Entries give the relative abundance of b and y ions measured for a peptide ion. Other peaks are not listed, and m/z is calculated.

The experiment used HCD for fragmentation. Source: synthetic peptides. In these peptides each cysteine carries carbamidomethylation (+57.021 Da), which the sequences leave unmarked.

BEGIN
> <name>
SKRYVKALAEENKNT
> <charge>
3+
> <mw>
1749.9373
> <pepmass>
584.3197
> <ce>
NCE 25
mz|Rel. Int.|label
120.066|11|y1
234.108|23|y2
362.203|4|y3
372.235|1|b3
381.735|32|b6++
417.253|30|b7++
459.730|3|y8++
473.795|69|b8++
476.246|8|y4
509.314|48|b9++
535.299|3|b4
559.296|3|y10++
573.835|27|b10++
605.289|9|y5
634.367|8|b5
638.356|22|b11++
695.378|22|b12++
734.332|16|y6
759.425|100|b13++
762.462|11|b6
768.412|2|y13++
805.369|24|y7
816.447|15|b14++
833.499|7|b7
918.453|6|y8
946.583|2|b8
989.490|5|y9
1275.706|1|b11
END

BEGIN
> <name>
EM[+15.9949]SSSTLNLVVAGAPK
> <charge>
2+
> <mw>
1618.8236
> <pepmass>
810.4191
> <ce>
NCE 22
mz|Rel. Int.|label
147.113|2|y1
244.166|92|y2
277.085|54|b2
315.203|23|y3
364.117|15|b3
372.224|51|y4
443.261|85|y5
451.149|14|b4
538.181|6|b5
542.330|79|y6
585.348|1|y12++
628.864|4|y13++
639.229|5|b6
641.398|57|y7
672.380|10|y14++
745.898|7|y15++
752.313|9|b7
754.482|35|y8
866.356|4|b8
868.525|100|y9
979.440|7|b9
981.609|54|y10
1078.509|8|b10
1082.657|46|y11
1169.689|42|y12
1177.577|7|b11
1248.614|4|b12
1256.721|18|y13
1305.635|4|b13
1343.753|51|y14
1376.673|9|b14
END

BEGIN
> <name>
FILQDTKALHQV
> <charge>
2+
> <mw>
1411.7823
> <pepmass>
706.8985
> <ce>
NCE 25
mz|Rel. Int.|label
246.145|22|y2
261.160|57|b2
374.244|14|b3
383.204|27|y3
496.288|5|y4
502.302|5|b4
520.280|16|y9++
567.325|12|y5
576.822|100|y10++
584.330|18|b10++
617.329|7|b5
633.364|12|y11++
648.359|64|b11++
695.420|7|y6
718.377|4|b6
796.468|16|y7
846.472|4|b7
911.495|27|y8
917.509|6|b8
1030.593|15|b9
1039.553|22|y9
1152.637|30|y10
1167.652|23|b10
END

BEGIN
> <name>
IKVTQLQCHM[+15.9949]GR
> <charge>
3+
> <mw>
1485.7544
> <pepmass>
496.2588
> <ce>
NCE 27
mz|Rel. Int.|label
232.140|2|y2
242.186|13|b2
341.255|6|b3
379.176|3|y3
516.235|4|y4
523.237|6|y8++
570.361|2|b5
573.761|35|y9++
623.295|100|y10++
676.265|8|y5
687.342|20|y11++
804.324|6|y6
917.408|4|y7
1045.467|1|y8
END

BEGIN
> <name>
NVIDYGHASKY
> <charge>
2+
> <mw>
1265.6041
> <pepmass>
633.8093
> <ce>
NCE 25
mz|Rel. Int.|label
182.081|4|y1
214.119|63|b2
310.176|5|y2
327.203|12|b3
397.208|5|y3
413.198|3|y7++
442.230|6|b4
468.245|6|y4
470.712|2|y8++
527.254|28|y9++
543.272|5|b10++
576.788|8|y10++
605.293|6|b5
662.326|13|y6
799.373|4|b7
825.389|22|y7
870.410|6|b8
940.416|56|y8
957.442|5|b9
1053.500|100|y9
1085.537|2|b10
END